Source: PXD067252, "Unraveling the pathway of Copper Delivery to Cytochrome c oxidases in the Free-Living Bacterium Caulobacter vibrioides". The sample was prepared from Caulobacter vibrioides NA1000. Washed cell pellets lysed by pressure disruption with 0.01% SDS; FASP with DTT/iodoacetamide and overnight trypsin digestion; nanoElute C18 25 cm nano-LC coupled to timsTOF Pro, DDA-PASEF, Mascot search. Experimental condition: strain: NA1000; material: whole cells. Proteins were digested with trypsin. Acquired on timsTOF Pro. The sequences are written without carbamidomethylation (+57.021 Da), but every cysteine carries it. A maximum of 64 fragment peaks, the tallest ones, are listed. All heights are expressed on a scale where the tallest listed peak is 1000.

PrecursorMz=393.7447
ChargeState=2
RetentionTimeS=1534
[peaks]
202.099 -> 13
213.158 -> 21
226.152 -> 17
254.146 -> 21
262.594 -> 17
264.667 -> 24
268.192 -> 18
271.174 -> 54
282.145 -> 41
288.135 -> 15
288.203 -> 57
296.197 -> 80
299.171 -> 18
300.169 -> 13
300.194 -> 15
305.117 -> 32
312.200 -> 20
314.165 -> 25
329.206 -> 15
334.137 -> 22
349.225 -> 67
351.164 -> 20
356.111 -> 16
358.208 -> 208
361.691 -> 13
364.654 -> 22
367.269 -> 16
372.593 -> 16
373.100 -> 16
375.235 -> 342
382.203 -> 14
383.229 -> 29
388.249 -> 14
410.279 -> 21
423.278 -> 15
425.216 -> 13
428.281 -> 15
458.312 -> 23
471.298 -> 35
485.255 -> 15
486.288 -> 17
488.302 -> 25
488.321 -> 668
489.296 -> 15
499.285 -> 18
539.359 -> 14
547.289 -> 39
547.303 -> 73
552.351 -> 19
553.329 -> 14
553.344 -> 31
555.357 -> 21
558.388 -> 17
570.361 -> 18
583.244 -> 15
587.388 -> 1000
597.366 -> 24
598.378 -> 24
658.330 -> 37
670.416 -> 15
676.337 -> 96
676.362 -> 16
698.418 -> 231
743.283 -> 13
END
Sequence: AQVISIR [almost certain]
Mods: none
Formula: C34H63N11O10
Monoisotopic mass: 785.4759 Da
Matched intensity: 70%
Bond coverage: 4 of 6
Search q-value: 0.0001
Precursor neutral mass: 785.475 Da
Order not fixed by the main ion series: A1-Q2, I6-R7
What each peak is: 288.203 y2+ +IR, 375.235 y3+ +S, 488.321 y4+ +I, 587.388 y5+ +V, 299.171 b3+ +AQV, 499.285 b5+ +IS, 358.208 y3-NH3+, 570.361 y5-NH3+, 698.418 y6-NH3+, 349.225 y6-H2O++, 282.145 b3-NH3+, 271.174 a3+, 213.158 VI internal, 300.194 VIS internal